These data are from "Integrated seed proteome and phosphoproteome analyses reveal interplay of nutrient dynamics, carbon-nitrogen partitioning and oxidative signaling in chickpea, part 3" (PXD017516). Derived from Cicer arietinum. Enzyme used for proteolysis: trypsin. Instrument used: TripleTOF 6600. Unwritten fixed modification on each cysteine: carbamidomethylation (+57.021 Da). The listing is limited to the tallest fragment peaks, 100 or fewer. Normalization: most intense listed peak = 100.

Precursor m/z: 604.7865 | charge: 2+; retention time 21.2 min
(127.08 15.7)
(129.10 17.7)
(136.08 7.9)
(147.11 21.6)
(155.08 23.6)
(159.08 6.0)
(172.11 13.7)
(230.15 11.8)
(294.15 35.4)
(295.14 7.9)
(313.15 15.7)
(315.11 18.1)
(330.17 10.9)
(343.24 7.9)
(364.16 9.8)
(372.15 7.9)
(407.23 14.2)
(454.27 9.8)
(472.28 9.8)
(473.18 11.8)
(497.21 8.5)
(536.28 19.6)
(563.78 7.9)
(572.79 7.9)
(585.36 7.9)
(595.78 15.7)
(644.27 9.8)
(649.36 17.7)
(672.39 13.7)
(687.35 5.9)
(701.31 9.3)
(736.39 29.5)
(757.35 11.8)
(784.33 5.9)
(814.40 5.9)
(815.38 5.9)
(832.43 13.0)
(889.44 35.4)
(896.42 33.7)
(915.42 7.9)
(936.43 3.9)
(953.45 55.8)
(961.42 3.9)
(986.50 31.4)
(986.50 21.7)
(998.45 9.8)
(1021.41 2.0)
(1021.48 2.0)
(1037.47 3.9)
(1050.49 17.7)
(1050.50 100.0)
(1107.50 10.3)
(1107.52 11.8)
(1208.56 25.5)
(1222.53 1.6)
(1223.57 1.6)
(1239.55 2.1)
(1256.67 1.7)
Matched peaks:
m/z 147.11: y1 +K
m/z 294.15: y2 +M(ox)
m/z 407.23: y3 +L
m/z 536.28: y4 +E
m/z 649.36: y5 +I
m/z 736.39: y6 +S
m/z 896.42: y7 +C
m/z 953.45: y8 +G
m/z 1050.50: y9 +P
m/z 1107.52: y10 +G
m/z 159.08: b2 +TG
m/z 313.15: b4 +PG
m/z 473.18: b5 +C
m/z 915.42: b9
m/z 129.10: y1-H2O
m/z 230.15: y2-CH4SO
m/z 472.28: y4-CH4SO
m/z 585.36: y5-CH4SO
m/z 672.39: y6-CH4SO
m/z 832.43: y7-CH4SO
m/z 936.43: y8-NH3
m/z 986.50: y9-CH4SO
m/z 295.14: b4-H2O
m/z 784.33: b8-H2O
m/z 572.79: p-CH4SO^2
m/z 595.78: p-H2O^2
m/z 155.08: int GP
m/z 315.11: int PGC
m/z 644.27: int PGCSIE
Proposed peptide: TGPGCSIELM(ox)K
Estimated confidence: firm, 99%
Also possible: nothing close
Mods: oxidation on M10; Chemical formula: C49H85N13O18S2; Mass error: +0.6 ppm; Share of listed intensity explained: 68%; Bond coverage: 10 of 10; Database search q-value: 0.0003; Protein: Leucine aminopeptidase 1-like (LOC101488227, A0A1S2YP09); Protein positions: 352-362; Species: Cicer arietinum; Neutral mass: 1207.558 Da; Residues the ladder does not order: none